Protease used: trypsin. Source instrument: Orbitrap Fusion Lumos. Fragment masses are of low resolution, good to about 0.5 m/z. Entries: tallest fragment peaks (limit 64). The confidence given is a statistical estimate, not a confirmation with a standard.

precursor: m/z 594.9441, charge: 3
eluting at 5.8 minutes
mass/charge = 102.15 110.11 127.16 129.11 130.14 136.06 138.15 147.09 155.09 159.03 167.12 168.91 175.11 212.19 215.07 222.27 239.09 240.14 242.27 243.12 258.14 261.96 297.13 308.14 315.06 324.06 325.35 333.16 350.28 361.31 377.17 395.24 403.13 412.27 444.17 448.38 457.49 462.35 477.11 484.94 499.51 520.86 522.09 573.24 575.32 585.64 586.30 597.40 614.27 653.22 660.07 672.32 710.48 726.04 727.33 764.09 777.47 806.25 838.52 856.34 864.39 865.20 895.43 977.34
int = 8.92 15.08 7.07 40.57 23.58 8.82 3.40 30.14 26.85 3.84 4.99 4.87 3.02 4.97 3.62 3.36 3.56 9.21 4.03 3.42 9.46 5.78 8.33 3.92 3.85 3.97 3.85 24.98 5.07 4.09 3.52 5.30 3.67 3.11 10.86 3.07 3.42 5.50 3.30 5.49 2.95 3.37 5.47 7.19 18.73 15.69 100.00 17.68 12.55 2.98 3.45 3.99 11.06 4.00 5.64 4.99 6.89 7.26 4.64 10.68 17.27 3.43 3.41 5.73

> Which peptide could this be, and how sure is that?
QKELEDAYWKDDDK - 98%

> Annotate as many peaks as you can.
129.11,b(2)(2+) or y(1)-H2O
136.06,imm(Y)
147.09,y(1)
159.03,imm(W)
239.09,b(2)-H2O
240.14,b(2)-NH3
261.96,y(2)
377.17,y(3)
520.86,y(8)(2+)
806.25,y(6)
977.34,b(8)

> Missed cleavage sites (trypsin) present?
2, located after K2 and K10.